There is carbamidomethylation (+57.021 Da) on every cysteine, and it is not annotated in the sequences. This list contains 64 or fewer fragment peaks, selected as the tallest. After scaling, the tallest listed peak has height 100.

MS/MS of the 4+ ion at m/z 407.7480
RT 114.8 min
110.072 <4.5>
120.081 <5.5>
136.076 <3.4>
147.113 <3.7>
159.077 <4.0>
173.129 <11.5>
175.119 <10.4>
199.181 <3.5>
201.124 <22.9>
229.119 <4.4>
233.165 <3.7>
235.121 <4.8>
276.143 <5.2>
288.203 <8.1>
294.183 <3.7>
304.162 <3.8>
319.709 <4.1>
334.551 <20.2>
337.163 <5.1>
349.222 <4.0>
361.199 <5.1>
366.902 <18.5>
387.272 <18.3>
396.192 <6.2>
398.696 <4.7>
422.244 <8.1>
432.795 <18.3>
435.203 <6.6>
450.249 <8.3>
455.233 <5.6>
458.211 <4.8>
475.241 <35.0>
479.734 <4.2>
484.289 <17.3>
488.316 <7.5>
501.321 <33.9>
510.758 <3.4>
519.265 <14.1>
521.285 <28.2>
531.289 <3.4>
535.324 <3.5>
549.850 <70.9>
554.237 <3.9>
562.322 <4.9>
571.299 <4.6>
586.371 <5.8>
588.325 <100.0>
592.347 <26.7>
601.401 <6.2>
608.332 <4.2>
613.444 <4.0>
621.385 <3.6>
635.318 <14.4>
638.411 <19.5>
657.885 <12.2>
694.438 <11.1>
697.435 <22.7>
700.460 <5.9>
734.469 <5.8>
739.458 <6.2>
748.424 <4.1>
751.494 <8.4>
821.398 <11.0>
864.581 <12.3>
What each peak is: 175.119 (y1 +R), 638.411 (y5), 319.709 (y5^2+), 751.494 (y6 +L), 864.581 (y7 +L), 432.795 (y7^2+), 501.321 (y8^2+ +H), 334.551 (y8^3+), 549.850 (y9^2+ +P), 366.902 (y9^3+), 657.885 (y11^2+ +TD), 201.124 (b2 +TV), 621.385 (y5-17), 734.469 (y6-17), 173.129 (a2), 110.072 (H immonium)
Top hit: TVLTDPHLLPIRPR
Assignment confidence: 99%
Modified residues: none | Monoisotopic mass: 1626.9570 Da | Error: +3.6 ppm | Matched intensity: 36% | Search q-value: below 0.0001 | Source protein: NUC173 domain protein (BN1205_046360, B9QFR6) | Residues: 872-885

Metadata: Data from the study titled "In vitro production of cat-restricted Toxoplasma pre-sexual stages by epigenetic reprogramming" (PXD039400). Organisms in this study: Homo sapiens and Toxoplasma gondii RH. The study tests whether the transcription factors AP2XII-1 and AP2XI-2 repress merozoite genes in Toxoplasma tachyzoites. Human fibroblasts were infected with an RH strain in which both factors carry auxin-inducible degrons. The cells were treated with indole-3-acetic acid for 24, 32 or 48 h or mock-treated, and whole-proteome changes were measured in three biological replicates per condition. Conditions of this sample: strain: RH AP2XII-1 mAID / AP2XI-2 mAID; material: infected human foreskin fibroblast cells; genotype: AP2XII-1 and AP2XI-2 conditional double knockdown (auxin-inducible degron); treatment: indole-3-acetic acid (AP2 depletion); time: 48 h; medium: DMEM with 10% fetal bovine serum. Protein cleavage by trypsin. The mass spectrometer used for acquisition was Q Exactive HF.